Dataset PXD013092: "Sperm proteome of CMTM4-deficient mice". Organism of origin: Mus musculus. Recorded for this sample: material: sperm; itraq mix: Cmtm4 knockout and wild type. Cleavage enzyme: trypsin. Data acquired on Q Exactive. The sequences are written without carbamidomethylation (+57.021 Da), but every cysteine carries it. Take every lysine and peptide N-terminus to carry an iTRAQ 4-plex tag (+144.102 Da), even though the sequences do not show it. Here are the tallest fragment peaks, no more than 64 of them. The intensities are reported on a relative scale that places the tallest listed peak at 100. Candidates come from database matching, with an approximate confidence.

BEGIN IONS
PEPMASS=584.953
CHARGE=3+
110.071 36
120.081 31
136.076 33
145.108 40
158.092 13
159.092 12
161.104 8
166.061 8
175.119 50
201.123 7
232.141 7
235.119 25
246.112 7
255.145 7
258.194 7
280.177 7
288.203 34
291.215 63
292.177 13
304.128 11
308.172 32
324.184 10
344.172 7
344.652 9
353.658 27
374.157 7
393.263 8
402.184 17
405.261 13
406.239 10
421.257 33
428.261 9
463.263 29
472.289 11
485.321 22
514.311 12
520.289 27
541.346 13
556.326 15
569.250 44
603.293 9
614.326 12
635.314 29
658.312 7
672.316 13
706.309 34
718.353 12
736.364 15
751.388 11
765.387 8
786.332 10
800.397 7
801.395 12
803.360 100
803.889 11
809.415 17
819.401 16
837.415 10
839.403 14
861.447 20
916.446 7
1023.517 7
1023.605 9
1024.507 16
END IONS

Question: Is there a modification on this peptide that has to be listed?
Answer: Yes. Present: deamidation on N3.

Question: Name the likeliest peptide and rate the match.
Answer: FLN[Deamidated]DTTLPHSCFR
Conf.: confident

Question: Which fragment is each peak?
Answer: 803.36 [y6], 175.12 [y1], 569.25 [y4], 145.11 [tag ion], 110.07 [imm. H], 706.31 [y5], 120.08 [imm. F], 635.31 [b4], 520.29 [b3], 353.66 [y5++], 235.12 [int(PH)], 402.18 [y6++], 809.42 [a6], 819.40 [b6-H2O], 736.36 [b5], 405.26 [b2], 292.18 [b1], 158.09 [y1-NH3], 718.35 [b5-H2O], 786.33 [y6-NH3], 837.42 [b6], 344.65 [y5-H2O++], 916.45 [y7]

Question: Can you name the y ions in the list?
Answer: y1, y4, y5, y6 and y7.

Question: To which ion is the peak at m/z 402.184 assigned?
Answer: Peak m/z 402.184 -> y6++: the last 6 residues (PHSCFR), charge 2+.

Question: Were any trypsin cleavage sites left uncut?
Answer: There are none.